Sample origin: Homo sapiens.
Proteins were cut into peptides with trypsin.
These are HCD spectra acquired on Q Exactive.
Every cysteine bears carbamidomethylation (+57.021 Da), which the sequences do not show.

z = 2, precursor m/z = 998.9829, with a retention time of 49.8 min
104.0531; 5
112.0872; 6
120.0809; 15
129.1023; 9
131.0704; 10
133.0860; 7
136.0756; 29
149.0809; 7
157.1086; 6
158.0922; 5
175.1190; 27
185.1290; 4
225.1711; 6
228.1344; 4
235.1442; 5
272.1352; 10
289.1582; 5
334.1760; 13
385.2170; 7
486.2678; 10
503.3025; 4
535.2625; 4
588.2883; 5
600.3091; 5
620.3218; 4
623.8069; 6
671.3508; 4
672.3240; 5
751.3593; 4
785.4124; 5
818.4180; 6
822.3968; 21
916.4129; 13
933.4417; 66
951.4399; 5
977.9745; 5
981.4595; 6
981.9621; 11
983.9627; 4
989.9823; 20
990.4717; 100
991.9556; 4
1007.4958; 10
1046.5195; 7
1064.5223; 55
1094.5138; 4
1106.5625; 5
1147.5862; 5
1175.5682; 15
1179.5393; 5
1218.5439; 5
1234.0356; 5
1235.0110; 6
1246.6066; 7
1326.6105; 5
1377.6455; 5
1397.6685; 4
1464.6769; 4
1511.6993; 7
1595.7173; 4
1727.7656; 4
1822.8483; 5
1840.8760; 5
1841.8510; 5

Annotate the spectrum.
175.1190 y(1) +R | 289.1582 y(2) +N | 620.3218 y(5) +SML | 751.3593 y(6) +M | 822.3968 y(7) +A | 951.4399 y(8) +E | 1064.5223 y(9) +L | 1179.5393 y(10) +D | 1326.6105 y(11) +F | 1511.6993 y(13) +NA | 1727.7656 y(15) +SE | 486.2678 b(4) | 600.3091 b(5) +N | 671.3508 b(6) +A | 818.4180 b(7) +F | 933.4417 b(8) +D | 1046.5195 b(9) +L | 1175.5682 b(10) +E | 588.2883 b(10)^2 | 1246.6066 b(11) +A | 623.8069 b(11)^2 | 1377.6455 b(12) +M | 1464.6769 b(13) +S | 1595.7173 b(14) +M | 1822.8483 b(16) +LN | 157.1086 y(1)-18 | 158.0922 y(1)-17 | 272.1352 y(2)-17 | 385.2170 y(3)-17 | 916.4129 b(8)-17 | 989.9823 prec-18^2 | 990.4717 prec-17^2 | 228.1344 int. LN | 104.0531 Imm-M | 112.0872 Imm-R-17 | 120.0809 Imm-F

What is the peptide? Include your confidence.
RLSENAFDLEAMSMLNR, 99%

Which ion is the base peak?
The peak at m/z 990.4717 belongs to prec-17^2, i.e. the whole peptide after loss of ammonia.

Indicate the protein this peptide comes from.
Protein SON (SON, P18583), residues 2236 to 2252.

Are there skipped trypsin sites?
1 missed, following R1.